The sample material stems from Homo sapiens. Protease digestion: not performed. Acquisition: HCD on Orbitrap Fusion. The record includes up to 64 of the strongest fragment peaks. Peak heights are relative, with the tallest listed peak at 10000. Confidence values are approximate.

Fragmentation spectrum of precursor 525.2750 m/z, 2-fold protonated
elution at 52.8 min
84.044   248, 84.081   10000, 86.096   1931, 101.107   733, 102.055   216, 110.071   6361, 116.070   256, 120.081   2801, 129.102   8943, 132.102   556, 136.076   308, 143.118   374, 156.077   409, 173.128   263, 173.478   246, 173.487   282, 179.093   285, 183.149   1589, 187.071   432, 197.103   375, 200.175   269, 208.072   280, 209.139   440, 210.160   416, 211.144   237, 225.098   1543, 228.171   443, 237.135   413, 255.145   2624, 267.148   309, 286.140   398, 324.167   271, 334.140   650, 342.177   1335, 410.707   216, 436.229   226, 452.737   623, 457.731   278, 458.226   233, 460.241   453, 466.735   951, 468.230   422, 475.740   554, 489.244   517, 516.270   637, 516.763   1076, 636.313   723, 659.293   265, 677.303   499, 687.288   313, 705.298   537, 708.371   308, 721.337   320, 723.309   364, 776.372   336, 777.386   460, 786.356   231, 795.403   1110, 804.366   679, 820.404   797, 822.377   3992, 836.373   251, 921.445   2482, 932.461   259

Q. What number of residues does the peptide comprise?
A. The peptide is 9 residues long.

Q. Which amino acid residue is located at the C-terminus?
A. Valine [V].

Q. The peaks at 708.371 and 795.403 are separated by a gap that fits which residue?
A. The distance between the peaks is 87.032, which fits the residue mass of serine (S), 87.032.

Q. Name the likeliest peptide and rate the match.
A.
1. KVGEFFSHV: 0.99

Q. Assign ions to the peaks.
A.
255.145: y2 +HV
342.177: y3 +S
489.244: y4 +F
636.313: y5 +F
822.377: y7 +GE
921.445: y8 +V
228.171: b2 +KV
708.371: b6
795.403: b7 +S
932.461: b8 +H
466.735: b8(2+)
237.135: y2-H2O
324.167: y3-H2O
804.366: y7-H2O
210.160: b2-H2O
211.144: b2-NH3
777.386: b7-H2O
457.731: b8-H2O(2+)
458.226: b8-NH3(2+)
101.107: a1
200.175: a2
516.270: prec-H2O(2+)
516.763: prec-NH3(2+)
187.071: GE internal
197.103: SH-CO internal
225.098: SH internal
286.140: VGE internal
334.140: GEF internal
84.044: immonium E-H2O
84.081: immonium K-NH3
102.055: immonium E
110.071: immonium H
120.081: immonium F

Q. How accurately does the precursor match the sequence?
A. Computed m/z 525.2744, giving +1.2 ppm error.

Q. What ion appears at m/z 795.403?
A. It is b7 at m/z 795.403: the first 7 residues (KVGEFFS), charge 1+.